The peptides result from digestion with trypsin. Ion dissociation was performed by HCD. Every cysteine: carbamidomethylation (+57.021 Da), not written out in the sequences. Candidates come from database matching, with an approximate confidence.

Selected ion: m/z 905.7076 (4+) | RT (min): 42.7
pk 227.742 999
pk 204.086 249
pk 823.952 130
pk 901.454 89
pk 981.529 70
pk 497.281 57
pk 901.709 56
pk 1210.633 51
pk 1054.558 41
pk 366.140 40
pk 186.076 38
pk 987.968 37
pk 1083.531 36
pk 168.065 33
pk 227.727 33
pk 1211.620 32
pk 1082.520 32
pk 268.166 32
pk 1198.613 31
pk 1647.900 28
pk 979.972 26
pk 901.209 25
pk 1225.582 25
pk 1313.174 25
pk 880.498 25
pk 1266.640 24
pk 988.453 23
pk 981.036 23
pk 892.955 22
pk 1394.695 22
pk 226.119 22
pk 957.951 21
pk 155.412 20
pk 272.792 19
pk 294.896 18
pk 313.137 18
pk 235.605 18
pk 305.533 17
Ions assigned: 823.952: y(15)^2 | 880.498: y(16)^2 | 901.209: precursor-H2O^4 | 901.454: precursor-NH3^4 | 901.709: precursor-NH3^4 M+1 | 981.036: y(18)^2 | 1054.558: y(19)^2 | 1082.520: y(9) | 1083.531: y(9) M+1 | 1225.582: b(13) | 1266.640: y(11)
Call: GLSDQATASHSVAGTEFSNIPGLLAIQHELQQGSR (0.60); else something else (0.40)
Neutral mass: 3618.801 Da